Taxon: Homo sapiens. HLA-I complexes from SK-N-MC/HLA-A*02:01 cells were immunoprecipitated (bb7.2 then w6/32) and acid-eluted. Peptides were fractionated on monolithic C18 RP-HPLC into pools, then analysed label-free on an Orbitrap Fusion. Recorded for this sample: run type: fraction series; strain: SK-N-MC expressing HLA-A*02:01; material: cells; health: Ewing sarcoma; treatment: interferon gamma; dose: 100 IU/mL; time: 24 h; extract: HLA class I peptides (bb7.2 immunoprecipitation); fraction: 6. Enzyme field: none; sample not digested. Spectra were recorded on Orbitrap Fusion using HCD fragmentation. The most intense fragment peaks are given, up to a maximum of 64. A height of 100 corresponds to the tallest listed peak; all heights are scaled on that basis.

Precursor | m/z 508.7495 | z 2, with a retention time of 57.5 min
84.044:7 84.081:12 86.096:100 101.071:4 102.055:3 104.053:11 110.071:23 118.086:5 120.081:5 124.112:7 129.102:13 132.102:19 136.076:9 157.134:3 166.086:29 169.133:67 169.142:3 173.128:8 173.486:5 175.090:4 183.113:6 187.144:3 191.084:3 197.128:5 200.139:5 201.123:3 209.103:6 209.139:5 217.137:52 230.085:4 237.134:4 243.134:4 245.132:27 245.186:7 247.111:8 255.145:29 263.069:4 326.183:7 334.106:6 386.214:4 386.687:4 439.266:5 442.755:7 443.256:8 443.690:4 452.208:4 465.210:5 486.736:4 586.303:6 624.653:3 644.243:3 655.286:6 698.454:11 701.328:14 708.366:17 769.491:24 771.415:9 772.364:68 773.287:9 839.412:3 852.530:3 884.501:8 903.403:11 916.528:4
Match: LMADM(+15.99)LAHV
P(correct): 0.99
PTMs: oxidation on M5; Formula: C43H73N11O13S2; Theoretical neutral mass: 1015.4831 Da; Precursor error: +1.3 ppm; Protein match: Methyl-CpG-binding domain protein 3 (MBD3, O95983); Taxon: Homo sapiens; Observed mass: 1015.484 Da; Order taken from the database: none
Peak labels:
immonium L/I 86.096
immonium M 104.053
immonium H 110.071
y1 118.086
int AH 209.103
a2 217.137
y2-H2O 237.134
b2 245.132
y2 255.145
int DM(+15.99) 263.069
y3 326.183
int ADM(+15.99) 334.106
y7^2 386.687
y4 439.266
y8^2 452.208
y5 586.303
y6 701.328
y7-CH4SO 708.366
y7 772.364
y8-CH4SO 839.412
y8 903.403
Apparently also in the isolation window: VM(+15.99)APRTVLL [z=2] - y1 132.102, y2 245.186, b2 247.111, y6 698.454, y7 769.491, b7 771.415, b8 884.501, y8 916.528